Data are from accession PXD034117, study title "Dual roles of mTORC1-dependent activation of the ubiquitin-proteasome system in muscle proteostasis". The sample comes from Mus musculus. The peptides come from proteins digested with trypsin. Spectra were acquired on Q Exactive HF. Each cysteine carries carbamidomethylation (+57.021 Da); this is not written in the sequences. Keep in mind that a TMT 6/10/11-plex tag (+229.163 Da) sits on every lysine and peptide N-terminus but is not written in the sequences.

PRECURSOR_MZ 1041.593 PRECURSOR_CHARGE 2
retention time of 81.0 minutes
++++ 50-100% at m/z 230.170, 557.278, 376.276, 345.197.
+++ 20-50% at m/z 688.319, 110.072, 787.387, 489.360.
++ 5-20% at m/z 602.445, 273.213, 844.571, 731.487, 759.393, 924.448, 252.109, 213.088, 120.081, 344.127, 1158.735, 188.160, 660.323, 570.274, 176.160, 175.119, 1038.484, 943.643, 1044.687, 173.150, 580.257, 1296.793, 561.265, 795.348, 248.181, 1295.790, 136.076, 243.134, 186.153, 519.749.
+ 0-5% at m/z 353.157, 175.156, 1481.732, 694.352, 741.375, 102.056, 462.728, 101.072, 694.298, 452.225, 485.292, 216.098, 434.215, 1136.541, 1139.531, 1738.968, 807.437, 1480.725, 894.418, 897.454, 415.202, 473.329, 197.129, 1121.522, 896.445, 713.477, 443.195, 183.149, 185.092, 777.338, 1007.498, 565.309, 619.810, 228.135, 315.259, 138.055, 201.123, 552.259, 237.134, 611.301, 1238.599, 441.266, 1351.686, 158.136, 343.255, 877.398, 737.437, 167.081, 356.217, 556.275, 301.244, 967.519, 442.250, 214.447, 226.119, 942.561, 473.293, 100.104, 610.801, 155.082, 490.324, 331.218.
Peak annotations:
376.276 → y(1) +K
489.360 → y(2) +I
602.445 → y(3) +L
731.487 → y(4) +E
844.571 → y(5) +L
943.643 → y(6) +V
1044.687 → y(7) +T
1158.735 → y(8) +N
1295.790 → y(9) +H
345.197 → b(1) +D
442.250 → b(2) +P
557.278 → b(3) +D
688.319 → b(4) +M
787.387 → b(5) +V
924.448 → b(6) +H
1038.484 → b(7) +N
519.749 → b(7)²⁺
1139.531 → b(8) +T
570.274 → b(8)²⁺
1238.599 → b(9) +V
619.810 → b(9)²⁺
1351.686 → b(10) +L
1480.725 → b(11) +E
713.477 → y(4)-H2O
1121.522 → b(8)-H2O
561.265 → b(8)-H2O²⁺
610.801 → b(9)-H2O²⁺
660.323 → a(4)
759.393 → a(5)
896.445 → a(6)
185.092 → int. PD-CO
201.123 → int. TV
213.088 → int. PD
216.098 → int. NT
237.134 → int. VH
243.134 → int. LE
252.109 → int. HN
344.127 → int. PDM
353.157 → int. HNT
356.217 → int. LEL
443.195 → int. PDMV
452.225 → int. VHNT
580.257 → int. PDMVH
694.298 → int. PDMVHN
102.056 → E immonium
110.072 → H immonium
230.170 → tag ion
897.454 → a(6) M+1
1296.793 → y(9) M+1
1481.732 → b(11) M+1
Interpretation: DPDMVHNTVLELIK
Certainty: 99%
Monoisotopic mass: 2081.1597 Da
Protein: 2,4-dienoyl-CoA reductase [(3E)-enoyl-CoA-producing], mitochondrial (Decr1, Q9CQ62)
Organism: Mus musculus
Order taken from the database: none